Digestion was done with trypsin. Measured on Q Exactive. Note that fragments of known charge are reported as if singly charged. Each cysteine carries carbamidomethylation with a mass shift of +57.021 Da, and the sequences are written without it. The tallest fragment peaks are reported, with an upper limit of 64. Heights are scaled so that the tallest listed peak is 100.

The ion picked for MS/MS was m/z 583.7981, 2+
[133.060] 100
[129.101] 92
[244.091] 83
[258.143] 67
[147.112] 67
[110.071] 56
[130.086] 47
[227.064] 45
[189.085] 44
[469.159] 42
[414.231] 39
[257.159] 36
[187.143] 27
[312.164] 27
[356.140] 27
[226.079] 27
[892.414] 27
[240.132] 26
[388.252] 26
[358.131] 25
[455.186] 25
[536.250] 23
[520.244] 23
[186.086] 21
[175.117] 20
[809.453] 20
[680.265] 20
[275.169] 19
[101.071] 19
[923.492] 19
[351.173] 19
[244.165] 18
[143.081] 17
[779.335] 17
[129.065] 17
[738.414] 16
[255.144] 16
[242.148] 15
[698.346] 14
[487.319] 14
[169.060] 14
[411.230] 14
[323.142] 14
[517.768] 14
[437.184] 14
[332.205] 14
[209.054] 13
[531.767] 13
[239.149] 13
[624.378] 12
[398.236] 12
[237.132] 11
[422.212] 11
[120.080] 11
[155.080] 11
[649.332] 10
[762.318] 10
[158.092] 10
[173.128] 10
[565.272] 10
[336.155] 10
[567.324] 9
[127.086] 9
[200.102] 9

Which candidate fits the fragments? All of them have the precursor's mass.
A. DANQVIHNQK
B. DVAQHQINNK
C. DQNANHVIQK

C fits best. Matched ions (b and y): 4 for A, 1 for B and 13 for C.

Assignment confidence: 99%
What each peak is: 101.071 [imm Q], 110.071 [imm H], 129.101 [y_1-H2O], 130.086 [y_1-NH3], 147.112 [y_1], 226.079 [b_2-H2O], 227.064 [b_2-NH3], 244.091 [b_2], 257.159 [y_2-H2O], 258.143 [y_2-NH3], 275.169 [y_2], 323.142 [internal ANH], 351.173 [internal NHV], 358.131 [b_3], 388.252 [y_3], 422.212 [internal ANHV], 437.184 [internal NANH], 487.319 [y_4], 517.768 [y_9-NH3++], 624.378 [y_5], 680.265 [b_6], 738.414 [y_6], 762.318 [b_7-NH3], 779.335 [b_7], 809.453 [y_7], 892.414 [b_8], 923.492 [y_8]